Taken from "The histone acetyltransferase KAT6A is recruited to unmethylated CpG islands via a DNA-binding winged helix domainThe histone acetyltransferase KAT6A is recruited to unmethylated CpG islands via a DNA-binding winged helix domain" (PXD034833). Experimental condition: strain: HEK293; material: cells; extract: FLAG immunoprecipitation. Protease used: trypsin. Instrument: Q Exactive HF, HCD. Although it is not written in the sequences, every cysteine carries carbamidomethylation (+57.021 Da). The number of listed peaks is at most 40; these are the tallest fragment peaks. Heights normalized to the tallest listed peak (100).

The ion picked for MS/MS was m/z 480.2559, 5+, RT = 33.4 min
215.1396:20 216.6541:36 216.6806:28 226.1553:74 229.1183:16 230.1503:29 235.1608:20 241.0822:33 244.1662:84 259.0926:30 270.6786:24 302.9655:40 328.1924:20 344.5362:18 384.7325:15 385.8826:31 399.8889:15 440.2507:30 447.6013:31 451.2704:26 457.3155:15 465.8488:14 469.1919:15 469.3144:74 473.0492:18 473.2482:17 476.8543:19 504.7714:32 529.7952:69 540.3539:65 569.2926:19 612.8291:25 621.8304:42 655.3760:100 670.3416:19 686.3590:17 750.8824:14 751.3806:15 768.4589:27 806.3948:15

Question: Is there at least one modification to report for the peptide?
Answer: No modification to report.

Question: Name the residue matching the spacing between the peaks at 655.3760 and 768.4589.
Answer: The gap comes to 113.0829. The residue that fits is leucine or isoleucine (L/I), residue mass 113.0841.

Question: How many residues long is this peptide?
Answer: 21 residues long.

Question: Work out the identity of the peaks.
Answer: y2 244.1662 | y4 469.3144 | y4(2+) 235.1608 | y5 540.3539 | y5(2+) 270.6786 | y6 655.3760 | y6(2+) 328.1924 | y7 768.4589 | y7(2+) 384.7325 | y12(2+) 670.3416 | b2 230.1503 | b4 457.3155 | b9(2+) 529.7952 | b10(3+) 385.8826 | b11(2+) 621.8304 | b12(2+) 686.3590 | b13(2+) 750.8824 | y2-H2O 226.1553 | y8-H2O(2+) 440.2507 | y9-H2O(2+) 504.7714 | y10-H2O(2+) 569.2926 | b11-H2O(2+) 612.8291 | b14-H2O(2+) 806.3948 | parent-NH3(5+) 476.8543 | int ID 229.1183 | int EE-H2O 241.0822 | int EE 259.0926 | b13(2+) isotope 751.3806

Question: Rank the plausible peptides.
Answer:
#1 TKKVTKNEEPSEEEIDAPKPK | 99%

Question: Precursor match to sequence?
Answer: Referenced to the computed m/z of 480.2560, the error is -0.2 ppm.

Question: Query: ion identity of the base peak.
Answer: That's y6 at m/z 655.3760, in other words the last 6 residues (DAPKPK), charge 1+.

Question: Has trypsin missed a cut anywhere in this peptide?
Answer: 3; cleavage was missed after K2, K3 and K6.

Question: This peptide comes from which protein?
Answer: Nucleolar RNA helicase 2 (DDX21, Q9NR30), residues 111 to 131.